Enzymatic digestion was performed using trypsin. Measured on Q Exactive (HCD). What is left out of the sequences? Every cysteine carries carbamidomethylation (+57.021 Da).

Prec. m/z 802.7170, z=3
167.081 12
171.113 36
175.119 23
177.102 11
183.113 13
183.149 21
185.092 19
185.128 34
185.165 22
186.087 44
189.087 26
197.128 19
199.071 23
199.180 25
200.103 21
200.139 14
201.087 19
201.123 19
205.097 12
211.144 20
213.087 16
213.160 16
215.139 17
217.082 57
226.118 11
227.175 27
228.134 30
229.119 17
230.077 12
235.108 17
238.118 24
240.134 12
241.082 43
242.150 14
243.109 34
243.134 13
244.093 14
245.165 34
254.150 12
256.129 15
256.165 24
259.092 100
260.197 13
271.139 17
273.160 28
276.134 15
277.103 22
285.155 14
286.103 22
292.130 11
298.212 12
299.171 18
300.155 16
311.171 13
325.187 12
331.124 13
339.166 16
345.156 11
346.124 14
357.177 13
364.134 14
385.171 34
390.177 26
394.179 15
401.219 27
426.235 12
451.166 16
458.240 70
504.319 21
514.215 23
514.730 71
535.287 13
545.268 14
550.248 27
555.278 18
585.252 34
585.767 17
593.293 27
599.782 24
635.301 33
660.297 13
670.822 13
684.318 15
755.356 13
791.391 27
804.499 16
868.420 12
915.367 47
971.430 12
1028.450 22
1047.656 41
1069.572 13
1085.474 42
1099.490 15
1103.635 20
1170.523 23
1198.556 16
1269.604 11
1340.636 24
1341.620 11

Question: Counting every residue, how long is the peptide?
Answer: It has 24 residues.

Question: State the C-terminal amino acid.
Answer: The residue is glutamate (E).

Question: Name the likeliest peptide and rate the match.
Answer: VAPSAEEATDNLAALLNAGFSSEE (confidence 99%)

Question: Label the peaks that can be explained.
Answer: 277.10: y2, 364.13: y3, 451.17: y4, 171.11: b2, 426.24: b5, 555.28: b6, 684.32: b7, 755.36: b8, 971.43: b10, 1085.47: b11, 1198.56: b12, 1269.60: b13, 1340.64: b14, 259.09: y2-H2O, 346.12: y3-H2O

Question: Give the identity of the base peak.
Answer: The ion at m/z 259.092 is y2-H2O, corresponding to the last 2 residues (EE), charge 1+ after loss of water.

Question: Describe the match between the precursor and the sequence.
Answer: From the calculated m/z, 802.7151, an error of +2.4 ppm follows.

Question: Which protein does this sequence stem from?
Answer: DNA-directed RNA polymerase subunit beta' (rpoC, B6ENR2), residues 1378 to 1401.

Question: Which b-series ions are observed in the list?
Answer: b2, b5, b6, b7, b8, b10, b11, b12, b13 and b14.